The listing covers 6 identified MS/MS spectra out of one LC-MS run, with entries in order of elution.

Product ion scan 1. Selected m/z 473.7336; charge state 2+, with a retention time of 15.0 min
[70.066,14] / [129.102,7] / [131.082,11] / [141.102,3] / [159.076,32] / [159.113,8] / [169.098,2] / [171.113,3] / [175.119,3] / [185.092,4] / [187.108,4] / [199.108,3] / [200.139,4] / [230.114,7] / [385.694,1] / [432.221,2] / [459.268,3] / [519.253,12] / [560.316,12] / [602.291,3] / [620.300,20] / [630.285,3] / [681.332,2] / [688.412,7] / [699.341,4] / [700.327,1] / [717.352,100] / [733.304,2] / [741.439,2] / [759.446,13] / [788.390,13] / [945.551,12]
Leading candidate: SAAPTSQER - very strong
Mods: none | Precursor mass error: +1.1 ppm | Species: Homo sapiens
Marked peaks:
y6	717.352
b2	159.076
y5	620.300
Imm-P	70.066
y7	788.390
y4	519.253
a2	131.082
b3	230.114
y6-H2O	699.341
y5-H2O	602.291
y1	175.119
int PT	199.108
int PT-CO	171.113
int AP-CO	141.102
int AP	169.098
y3	432.221
y6-NH3	700.327
y7-H2O(2+)	385.694

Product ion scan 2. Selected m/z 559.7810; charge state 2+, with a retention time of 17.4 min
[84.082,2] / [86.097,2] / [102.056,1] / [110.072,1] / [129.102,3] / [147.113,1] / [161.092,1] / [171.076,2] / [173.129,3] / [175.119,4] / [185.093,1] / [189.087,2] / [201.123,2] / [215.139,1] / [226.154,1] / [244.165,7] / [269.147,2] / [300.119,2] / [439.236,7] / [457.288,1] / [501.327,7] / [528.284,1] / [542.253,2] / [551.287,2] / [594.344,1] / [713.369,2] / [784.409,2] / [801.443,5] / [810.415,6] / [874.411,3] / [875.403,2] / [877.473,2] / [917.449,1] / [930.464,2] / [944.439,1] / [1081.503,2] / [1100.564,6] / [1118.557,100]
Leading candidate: STEAGGDGIRR - strong
Mods: none | Precursor mass error: -0.1 ppm | Species: Homo sapiens
Marked peaks:
precursor	1118.557
y4	501.327
y8	801.443
y1	175.119
Imm-L/I	86.097
y9	930.464
y7-NH3	713.369
b3-H2O	300.119
y8-NH3	784.409
b2-H2O	171.076
b2	189.087
b10	944.439
a2	161.092
Imm-E	102.056

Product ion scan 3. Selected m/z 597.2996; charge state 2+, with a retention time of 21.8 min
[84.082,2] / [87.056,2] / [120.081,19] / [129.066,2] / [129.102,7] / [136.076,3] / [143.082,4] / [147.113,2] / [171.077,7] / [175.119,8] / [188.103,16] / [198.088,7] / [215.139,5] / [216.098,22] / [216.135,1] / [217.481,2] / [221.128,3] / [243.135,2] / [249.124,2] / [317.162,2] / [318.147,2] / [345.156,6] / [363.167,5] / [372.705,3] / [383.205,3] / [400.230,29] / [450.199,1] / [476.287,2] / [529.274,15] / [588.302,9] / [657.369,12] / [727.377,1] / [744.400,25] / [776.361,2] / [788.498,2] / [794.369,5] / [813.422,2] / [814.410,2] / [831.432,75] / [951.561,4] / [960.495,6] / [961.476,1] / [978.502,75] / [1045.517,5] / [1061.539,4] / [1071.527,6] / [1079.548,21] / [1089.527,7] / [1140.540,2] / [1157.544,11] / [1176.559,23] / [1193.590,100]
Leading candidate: NTFSSKEPQR - very strong
Mods: none | Precursor mass error: +0.8 ppm
Marked peaks:
precursor	1193.590
y8	978.502
y7	831.432
y3	400.230
y6	744.400
b2	216.098
y9	1079.548
Imm-F	120.081
a2	188.103
y4	529.274
y5	657.369
y1	175.119
b2-H2O	198.088
b3-H2O	345.156
y8-H2O	960.495
b3	363.167
b7	794.369
y9-H2O	1061.539
int TF-CO	221.128
y3-NH3	383.205
y6(2+)	372.705
Imm-K-NH3	84.082
y7-H2O	813.422
a1	87.056
b7-H2O	776.361
y7-NH3	814.410
int TF	249.124
b4	450.199
int SK	216.135
y6-NH3	727.377
y8-NH3	961.476

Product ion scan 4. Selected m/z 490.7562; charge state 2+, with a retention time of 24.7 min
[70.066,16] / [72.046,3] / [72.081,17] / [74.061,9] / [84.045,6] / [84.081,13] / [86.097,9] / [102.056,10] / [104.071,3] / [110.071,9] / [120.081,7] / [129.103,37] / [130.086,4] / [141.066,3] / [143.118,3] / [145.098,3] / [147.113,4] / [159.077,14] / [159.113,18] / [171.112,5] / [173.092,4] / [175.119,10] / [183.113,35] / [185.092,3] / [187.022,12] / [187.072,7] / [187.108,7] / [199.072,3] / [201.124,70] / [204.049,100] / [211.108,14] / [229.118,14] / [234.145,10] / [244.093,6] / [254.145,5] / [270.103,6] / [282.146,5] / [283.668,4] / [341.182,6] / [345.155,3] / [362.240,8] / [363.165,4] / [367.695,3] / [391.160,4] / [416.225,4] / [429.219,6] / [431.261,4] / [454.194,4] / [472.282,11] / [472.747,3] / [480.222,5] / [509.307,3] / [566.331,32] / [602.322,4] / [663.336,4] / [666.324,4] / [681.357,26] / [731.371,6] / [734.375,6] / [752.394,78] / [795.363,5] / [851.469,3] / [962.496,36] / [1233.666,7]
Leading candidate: EVADGFKSK - very strong
Mods: none | Precursor mass error: +0.4 ppm | Species: Homo sapiens
Marked peaks:
y7	752.394
a2	201.124
y1-H2O	129.103
y5	566.331
y6	681.357
Imm-V	72.081
int AD-CO	159.077
b2-H2O	211.108
b2	229.118
Imm-K-NH3	84.081
a1	102.056
y2	234.145
y3	362.240
int AD	187.072
Imm-F	120.081
y6(2+)	341.182
Imm-E-H2O	84.045
int ADG	244.093
b3-H2O	282.146
int VA	171.112
y1-NH3	130.086
y1	147.113
y5(2+)	283.668
b5-H2O	454.194
int ADGF	391.160
y7-H2O(2+)	367.695
y8	851.469
y4	509.307
int VA-CO	143.118

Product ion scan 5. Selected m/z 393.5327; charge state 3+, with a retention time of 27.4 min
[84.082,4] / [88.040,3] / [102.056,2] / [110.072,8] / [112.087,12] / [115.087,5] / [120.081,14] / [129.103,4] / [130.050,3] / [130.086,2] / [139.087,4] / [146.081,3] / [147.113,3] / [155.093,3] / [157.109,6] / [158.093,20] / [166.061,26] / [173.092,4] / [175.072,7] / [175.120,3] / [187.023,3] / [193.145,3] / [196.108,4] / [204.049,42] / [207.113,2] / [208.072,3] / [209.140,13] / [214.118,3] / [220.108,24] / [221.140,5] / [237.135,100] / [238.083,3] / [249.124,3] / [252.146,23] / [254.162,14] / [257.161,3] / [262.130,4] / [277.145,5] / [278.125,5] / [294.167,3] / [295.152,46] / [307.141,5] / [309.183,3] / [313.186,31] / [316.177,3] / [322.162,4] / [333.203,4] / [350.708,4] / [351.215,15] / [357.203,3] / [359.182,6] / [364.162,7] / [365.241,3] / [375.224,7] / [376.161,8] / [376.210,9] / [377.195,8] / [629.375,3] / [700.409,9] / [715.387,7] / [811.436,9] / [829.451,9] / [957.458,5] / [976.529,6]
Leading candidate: DSFEASRPAAK - strong
Mods: none | Precursor mass error: +3.0 ppm | Species: Homo sapiens
Marked peaks:
Imm-F	120.081
Imm-R-NH3	112.087
y8-H2O	811.436
y7	700.409
y8	829.451
a2	175.072
y9	976.529
y1-H2O	129.103
y7(2+)	350.708
Imm-K-NH3	84.082
y1	147.113
y6	629.375
a1	88.040
y1-NH3	130.086
Imm-E	102.056

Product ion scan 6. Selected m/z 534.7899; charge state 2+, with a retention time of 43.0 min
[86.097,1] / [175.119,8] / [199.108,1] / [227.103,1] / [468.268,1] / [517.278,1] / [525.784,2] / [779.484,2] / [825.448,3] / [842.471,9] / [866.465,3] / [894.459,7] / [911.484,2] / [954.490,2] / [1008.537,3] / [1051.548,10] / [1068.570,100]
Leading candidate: PEAFRGVHR - strong
Mods: none | Precursor mass error: +2.6 ppm | Species: Homo sapiens
Marked peaks:
precursor	1068.570
y7	842.471
y1	175.119
b8	894.459
a8	866.465
y7-NH3	825.448
y8-NH3	954.490
precursor-H2O(2+)	525.784
b2	227.103
y4	468.268
a2	199.108

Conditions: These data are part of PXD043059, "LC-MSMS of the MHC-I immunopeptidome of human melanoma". Sample organism: Homo sapiens. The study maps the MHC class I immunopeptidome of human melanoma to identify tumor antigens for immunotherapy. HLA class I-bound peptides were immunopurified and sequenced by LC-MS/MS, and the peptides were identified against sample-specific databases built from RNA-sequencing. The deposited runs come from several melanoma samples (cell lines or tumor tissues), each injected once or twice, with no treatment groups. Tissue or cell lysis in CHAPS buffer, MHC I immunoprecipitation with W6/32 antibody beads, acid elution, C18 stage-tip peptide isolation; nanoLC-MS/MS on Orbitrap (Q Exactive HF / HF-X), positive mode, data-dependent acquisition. Sample conditions: extract: MHC class I immunoprecipitated peptides. Protease digestion: not performed.